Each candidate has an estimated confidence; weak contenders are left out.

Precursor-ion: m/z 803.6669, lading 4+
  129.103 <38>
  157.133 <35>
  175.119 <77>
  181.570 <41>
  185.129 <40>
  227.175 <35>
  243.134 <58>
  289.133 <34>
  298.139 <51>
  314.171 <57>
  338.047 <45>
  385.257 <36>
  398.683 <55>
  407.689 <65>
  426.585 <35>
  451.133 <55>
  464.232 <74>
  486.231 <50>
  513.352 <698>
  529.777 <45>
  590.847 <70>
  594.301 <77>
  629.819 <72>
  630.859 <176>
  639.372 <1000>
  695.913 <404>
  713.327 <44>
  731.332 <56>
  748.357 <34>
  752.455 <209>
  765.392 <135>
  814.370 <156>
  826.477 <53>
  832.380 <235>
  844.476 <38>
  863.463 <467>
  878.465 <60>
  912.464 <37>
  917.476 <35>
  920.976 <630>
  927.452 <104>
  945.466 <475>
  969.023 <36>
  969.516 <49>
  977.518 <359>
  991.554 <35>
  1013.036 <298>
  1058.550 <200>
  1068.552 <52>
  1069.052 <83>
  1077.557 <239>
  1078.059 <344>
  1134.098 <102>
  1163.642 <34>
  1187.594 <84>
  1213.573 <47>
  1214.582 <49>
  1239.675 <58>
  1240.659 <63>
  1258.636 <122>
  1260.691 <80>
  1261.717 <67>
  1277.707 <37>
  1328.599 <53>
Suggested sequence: KDGNASGTTLLEALDC[Cysteinyl]ILPPTRPTDKPLR
Estimated confidence: strong
Close rivals: none
Calculated monoisotopic mass: 3210.6377 Da
Error: +0.3 ppm
Share of listed intensity explained: 87%
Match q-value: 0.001
Observed mass: 3210.638 Da
Order not fixed by the main ion series: K1-A5, S6-T8, P20-R22, P23-D25, P27-L28
Annotated peaks:
m/z 157.133: internal AL-CO
m/z 175.119: y1+
m/z 185.129: internal AL
m/z 227.175: internal LL
m/z 243.134: internal LE
m/z 314.171: internal LEA
m/z 338.047: internal DC[Cysteinyl]
m/z 385.257: y3+
m/z 407.689: b9-H2O++
m/z 426.585: y11+++
m/z 451.133: internal LDC[Cysteinyl]
m/z 464.232: b10-H2O++
m/z 486.231: b5+
m/z 513.352: y4+
m/z 529.777: b11++
m/z 590.847: y10++
m/z 594.301: b12++
m/z 629.819: b13++
m/z 630.859: y11-NH3++
m/z 639.372: y11++
m/z 695.913: y12++
m/z 713.327: b8-H2O+
m/z 731.332: b8+
m/z 752.455: y13++
m/z 814.370: b9-H2O+
m/z 826.477: y7+
m/z 832.380: b9+
m/z 863.463: y14++
m/z 912.464: y15-NH3++
m/z 917.476: a10+
m/z 920.976: y15++
m/z 927.452: b10-H2O+
m/z 945.466: b10+
m/z 977.518: y16++
m/z 1013.036: y17++
m/z 1058.550: b11+
m/z 1068.552: y18-H2O++
m/z 1069.052: y18-NH3++
m/z 1077.557: y18++
m/z 1078.059: y18++ isotope
m/z 1134.098: y19++
m/z 1187.594: b12+
m/z 1258.636: b13+

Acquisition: organism=Homo sapiens. CRTC2 pull-down with Dynabeads from irradiated cells; reduction, alkylation, overnight trypsin digestion; EASY-nLC 1200 C18 nano-LC, 130 min gradient; Orbitrap Eclipse, data-dependent acquisition, MS1 60,000 and MS2 15,000 resolution. Experimental condition: strain: HCCLM3; material: cells; treatment: ionizing irradiation; extract: CRTC2 pull-down, tryptic digest. The protease here was trypsin. The instrument in this experiment was Orbitrap Eclipse; ions were fragmented by HCD.